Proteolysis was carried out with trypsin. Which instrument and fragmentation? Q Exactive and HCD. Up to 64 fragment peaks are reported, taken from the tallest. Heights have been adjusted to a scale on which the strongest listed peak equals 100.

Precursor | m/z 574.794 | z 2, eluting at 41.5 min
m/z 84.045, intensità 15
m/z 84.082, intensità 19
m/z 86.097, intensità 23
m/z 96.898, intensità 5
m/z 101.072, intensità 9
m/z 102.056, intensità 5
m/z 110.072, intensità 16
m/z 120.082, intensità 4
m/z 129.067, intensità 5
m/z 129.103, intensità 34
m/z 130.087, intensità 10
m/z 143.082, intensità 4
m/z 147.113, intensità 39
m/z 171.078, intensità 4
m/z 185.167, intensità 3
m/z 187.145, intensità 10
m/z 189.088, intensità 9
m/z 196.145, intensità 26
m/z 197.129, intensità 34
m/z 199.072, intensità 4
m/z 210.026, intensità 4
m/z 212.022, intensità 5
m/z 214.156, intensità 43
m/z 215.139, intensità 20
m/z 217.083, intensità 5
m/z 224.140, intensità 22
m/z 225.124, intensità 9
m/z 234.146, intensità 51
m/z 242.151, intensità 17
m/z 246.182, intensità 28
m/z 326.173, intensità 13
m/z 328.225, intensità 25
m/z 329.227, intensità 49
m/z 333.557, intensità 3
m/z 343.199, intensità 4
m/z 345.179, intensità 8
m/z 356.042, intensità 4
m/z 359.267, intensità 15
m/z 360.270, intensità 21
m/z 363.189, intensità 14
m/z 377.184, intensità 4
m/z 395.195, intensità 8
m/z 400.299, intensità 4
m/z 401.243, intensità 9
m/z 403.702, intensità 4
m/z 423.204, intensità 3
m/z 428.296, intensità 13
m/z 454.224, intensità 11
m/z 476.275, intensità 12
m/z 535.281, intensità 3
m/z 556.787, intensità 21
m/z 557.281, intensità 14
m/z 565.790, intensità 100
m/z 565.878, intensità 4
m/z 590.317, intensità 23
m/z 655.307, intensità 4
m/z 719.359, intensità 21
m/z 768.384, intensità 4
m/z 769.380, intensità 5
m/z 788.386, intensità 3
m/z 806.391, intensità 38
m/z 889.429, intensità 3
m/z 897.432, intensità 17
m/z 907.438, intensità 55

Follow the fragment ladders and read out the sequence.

Charge 2+ and m/z 574.794 put the neutral mass of the precursor at 1147.573 Da.

y ladder as read from the C-terminus, with water plus a proton (19.018) as the base:
y1 147.113: +128.095 = K
y2 234.146: +87.033 = S
y3 363.189: +129.043 = possibly E
y4 476.275: +113.086 = L/I
y5 590.317: +114.042 = N
y6 719.359: +129.042 = E
y7 806.391: +87.032 = S
y8 907.438: +101.047 = T
Whole peptide (MH+) minus the last y ion: 241.14 = a mass that would fit L/I + Q

b ladder from the N-terminus, baseline proton = 1.007:
b2 242.151: +241.144 = a mass that would fit L/I + Q
b3 343.199: +101.048 = T

These steps get as far as [gap 241.144]TSENL[gap 129.043]SK, leaving the gaps open. L = Leu or Ile.

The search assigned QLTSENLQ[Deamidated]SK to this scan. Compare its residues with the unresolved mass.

The gap of 241.144 is QL, calculated 241.143.
The gap of 129.043 is Q[Deamidated], calculated 129.043.
The whole peptide comes to 1147.572 Da, against 1147.573 measured.

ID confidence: 99%
Peak identities:
84.05: imm(E-H2O)
84.08: imm(K-NH3)
86.10: imm(L/I)
101.07: a1
102.06: imm(E)
129.10: y1-H2O
130.09: y1-NH3
147.11: y1
171.08: internal TS-H2O
187.15: internal LT-CO
189.09: internal TS
197.13: internal LT-H2O
199.07: internal SE-H2O
214.16: a2
215.14: internal LT
217.08: internal SE
224.14: b2-H2O
225.12: b2-NH3
234.15: y2
242.15: b2
326.17: b3-NH3
343.20: b3
345.18: y3-H2O
363.19: y3
403.70: y7(2+)
454.22: y8(2+)
476.28: y4
565.79: precursor-H2O(2+)
590.32: y5
655.31: b6-H2O
719.36: y6
768.38: b7-H2O
769.38: b7-NH3
788.39: y7-H2O
806.39: y7
889.43: y8-H2O
897.43: b8-H2O
907.44: y8